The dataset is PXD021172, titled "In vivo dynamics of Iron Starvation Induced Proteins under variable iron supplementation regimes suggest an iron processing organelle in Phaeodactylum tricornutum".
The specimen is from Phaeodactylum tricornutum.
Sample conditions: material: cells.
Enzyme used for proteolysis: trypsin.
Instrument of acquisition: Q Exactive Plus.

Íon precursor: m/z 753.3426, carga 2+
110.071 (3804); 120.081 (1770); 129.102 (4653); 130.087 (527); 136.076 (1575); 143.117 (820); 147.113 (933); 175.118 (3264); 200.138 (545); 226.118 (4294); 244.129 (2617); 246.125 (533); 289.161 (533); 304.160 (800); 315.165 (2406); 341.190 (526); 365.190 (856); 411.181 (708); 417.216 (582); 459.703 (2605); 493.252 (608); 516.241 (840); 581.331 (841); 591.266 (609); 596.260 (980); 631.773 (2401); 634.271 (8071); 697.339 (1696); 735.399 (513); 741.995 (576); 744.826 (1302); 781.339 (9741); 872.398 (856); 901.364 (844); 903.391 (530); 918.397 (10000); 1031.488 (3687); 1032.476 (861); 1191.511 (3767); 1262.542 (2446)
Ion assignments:
- 175.118: y1+
- 289.161: y2+
- 417.216: y3+
- 634.271: y5+
- 781.339: y6+
- 918.397: y7+
- 459.703: y7++
- 1031.488: y8+
- 516.241: y8++
- 1191.511: y9+
- 596.260: y9++
- 1262.542: y10+
- 631.773: y10++
- 244.129: b3+
- 315.165: b4+
- 872.398: b8+
- 901.364: y7-NH3+
- 226.118: b3-H2O+
- 744.826: precursor-NH3++
- 411.181: C(+57.02)LH internal
- 110.071: immonium H
- 120.081: immonium F
Sequence: GSVAC(+57.02)LHFGC(+57.02)QNR - very high, 99%
Modifications: carbamidomethylation on C5 and carbamidomethylation on C10
Calculated monoisotopic mass: 1504.6664 Da
Error: +2.9 ppm
Intensity explained: 79%
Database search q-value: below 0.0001
From protein: CHORD domain-containing protein (PTTT1_LOCUS38897, A0A8J9TTU7)
Protein's organism: Phaeodactylum tricornutum
Observed mass: 1504.671 Da